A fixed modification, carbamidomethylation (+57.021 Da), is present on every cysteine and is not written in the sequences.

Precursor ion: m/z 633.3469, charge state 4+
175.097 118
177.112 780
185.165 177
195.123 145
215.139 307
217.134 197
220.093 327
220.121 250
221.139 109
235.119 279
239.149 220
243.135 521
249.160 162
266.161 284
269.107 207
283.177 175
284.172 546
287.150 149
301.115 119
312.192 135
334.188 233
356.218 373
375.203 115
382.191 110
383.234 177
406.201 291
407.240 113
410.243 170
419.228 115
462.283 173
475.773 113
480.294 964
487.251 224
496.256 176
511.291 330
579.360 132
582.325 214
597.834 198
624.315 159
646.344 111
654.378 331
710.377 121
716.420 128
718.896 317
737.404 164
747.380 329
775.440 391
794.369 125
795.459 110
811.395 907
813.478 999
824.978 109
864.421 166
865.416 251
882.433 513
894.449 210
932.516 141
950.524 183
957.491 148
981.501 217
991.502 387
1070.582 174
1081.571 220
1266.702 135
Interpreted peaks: y2 284.172, y4 480.294, y5 579.360, y6 716.420, y7 813.478, y7++ 407.240, y8 950.524, y8++ 475.773, y9 1081.571, y10++ 597.834, y11++ 654.378, y12++ 718.896, y13++ 775.440, y14++ 824.978, b3 312.192, b4 383.234, b5 511.291, b6 582.325, b8 811.395, b9 882.433, b10 981.501, y2-H2O 266.161, y4-H2O 462.283, y12-NH3++ 710.377, b8-NH3 794.369, b9-H2O 864.421, b9-NH3 865.416, int LE-CO 215.139, int HP 235.119, int LE 243.135, int MH 269.107, int AND 301.115, int PHV 334.188, int LEL 356.218, int IMH 382.191, int PLAQ 410.243
Peptide: TPLAQANDAVLELIMHPHVPVHK, very high, 98%
Modifications: none
Molecular formula: C114H184N32O31S
Monoisotopic mass: 2529.3526 Da
Mass error: +2.3 ppm
Share of listed intensity explained: 65%
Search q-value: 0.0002
Neutral mass: 2529.358 Da

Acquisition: Organism: Toxoplasma gondii RH. Sample conditions: strain: RH TIR1; material: tachyzoites grown in human foreskin fibroblasts; genotype: parental (RHTIR1); treatment: no auxin (IAA); time: 48 h post-infection; extract: anti-HA immunoprecipitate. enzyme=trypsin. Instrument = Q Exactive HF; fragmentation = HCD.